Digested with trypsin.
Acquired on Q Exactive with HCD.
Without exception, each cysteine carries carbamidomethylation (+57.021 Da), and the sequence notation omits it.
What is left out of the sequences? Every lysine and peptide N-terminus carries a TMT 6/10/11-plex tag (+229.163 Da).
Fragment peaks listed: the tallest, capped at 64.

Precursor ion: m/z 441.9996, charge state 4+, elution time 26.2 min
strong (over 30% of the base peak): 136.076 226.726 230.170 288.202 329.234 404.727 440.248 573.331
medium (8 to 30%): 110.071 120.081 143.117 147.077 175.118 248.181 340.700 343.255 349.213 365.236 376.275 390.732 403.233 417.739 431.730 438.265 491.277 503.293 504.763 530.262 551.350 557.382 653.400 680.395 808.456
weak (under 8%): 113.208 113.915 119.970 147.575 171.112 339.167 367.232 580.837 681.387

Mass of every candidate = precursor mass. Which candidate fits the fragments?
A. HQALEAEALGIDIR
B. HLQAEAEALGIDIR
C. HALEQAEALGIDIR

C, that is, HALEQAEALGIDIR.

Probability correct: 0.99
Annotation: 404.727 is b5(2+), 288.202 is y2, 440.248 is b6(2+), 230.170 is cleaved tag, 573.331 is y5, 175.118 is y1, 438.265 is b2, 680.395 is b4, 110.071 is imm. H, 551.350 is b3, 340.700 is b4(2+), 403.233 is y3, 143.117 is int LG-CO, 808.456 is b5, 431.730 is b6-NH3(2+), 504.763 is b7(2+), 367.232 is b1, 171.112 is int LG, 681.387 is b4+i